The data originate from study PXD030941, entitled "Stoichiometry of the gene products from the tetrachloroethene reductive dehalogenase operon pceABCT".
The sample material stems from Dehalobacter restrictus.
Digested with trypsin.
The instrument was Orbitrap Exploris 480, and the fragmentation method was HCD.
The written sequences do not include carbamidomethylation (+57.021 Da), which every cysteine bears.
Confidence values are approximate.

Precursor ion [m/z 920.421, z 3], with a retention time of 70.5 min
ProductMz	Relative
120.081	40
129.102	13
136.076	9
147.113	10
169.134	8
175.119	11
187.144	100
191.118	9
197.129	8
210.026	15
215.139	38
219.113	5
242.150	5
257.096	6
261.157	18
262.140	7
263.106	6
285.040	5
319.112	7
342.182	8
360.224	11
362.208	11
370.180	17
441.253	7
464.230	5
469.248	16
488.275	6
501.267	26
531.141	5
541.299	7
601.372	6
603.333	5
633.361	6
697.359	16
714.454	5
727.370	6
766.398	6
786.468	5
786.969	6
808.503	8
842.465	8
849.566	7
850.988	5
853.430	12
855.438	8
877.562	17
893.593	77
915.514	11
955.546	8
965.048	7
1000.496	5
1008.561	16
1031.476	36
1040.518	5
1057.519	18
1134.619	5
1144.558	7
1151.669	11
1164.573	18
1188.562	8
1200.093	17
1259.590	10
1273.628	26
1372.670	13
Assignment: TPTAGLWQGQTDEGEMGFSYDLIDK
Match probability: 99%
Mods: none; Bond coverage: 12 of 24; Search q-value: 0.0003; Source protein: NH(3)-dependent NAD(+) synthetase (nadE, A0A857DGP3); Protein positions: 192-216; Taxon: Dehalobacter restrictus; Stretches of unproven order: T1-L6, G9-Q10, T11-E15, D21-I23
Fragment assignments: {"imm F": 120.081, "y9": 1057.519, "y1-H2O": 129.102, "y7": 853.430, "y1": 147.113, "imm Y": 136.076, "y10": 1188.562, "b8": 855.438, "y2": 262.140, "b6": 541.299, "y6": 766.398, "b7": 727.370, "y8": 1000.496, "b10": 1040.518, "y5": 603.333}